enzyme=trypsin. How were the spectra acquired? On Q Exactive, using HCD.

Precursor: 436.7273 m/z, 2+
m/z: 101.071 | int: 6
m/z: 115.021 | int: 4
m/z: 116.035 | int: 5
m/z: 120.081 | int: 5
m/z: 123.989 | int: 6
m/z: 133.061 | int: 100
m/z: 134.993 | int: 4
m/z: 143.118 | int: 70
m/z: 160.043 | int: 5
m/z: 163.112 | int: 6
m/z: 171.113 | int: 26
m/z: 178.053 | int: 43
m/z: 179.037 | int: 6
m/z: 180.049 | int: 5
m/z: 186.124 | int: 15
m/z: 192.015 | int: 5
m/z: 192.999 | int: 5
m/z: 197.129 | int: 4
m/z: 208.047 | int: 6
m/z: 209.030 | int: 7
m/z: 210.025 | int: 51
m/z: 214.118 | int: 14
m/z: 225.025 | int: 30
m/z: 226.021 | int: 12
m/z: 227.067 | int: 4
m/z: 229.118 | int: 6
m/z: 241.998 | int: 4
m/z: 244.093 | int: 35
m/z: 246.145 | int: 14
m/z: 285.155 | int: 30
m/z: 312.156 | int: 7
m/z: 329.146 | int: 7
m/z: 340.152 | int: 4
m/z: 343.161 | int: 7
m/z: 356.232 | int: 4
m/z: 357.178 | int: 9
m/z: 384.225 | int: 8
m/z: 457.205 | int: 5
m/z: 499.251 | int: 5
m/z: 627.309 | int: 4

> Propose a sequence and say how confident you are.
#1 GLNVDQLN: 0.99

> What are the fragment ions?
  101.07 immonium Q
  116.04 y1-NH3
  133.06 y1
  143.12 a2
  171.11 b2
  186.12 int(NV-CO)
  214.12 int(NV)
  229.12 y2-NH3
  244.09 int(DQ)
  246.15 y2
  285.16 b3
  329.15 int(NVD)
  343.16 int(VDQ)
  356.23 a4
  357.18 y3-NH3
  384.23 b4
  457.21 int(NVDQ)
  499.25 b5
  627.31 b6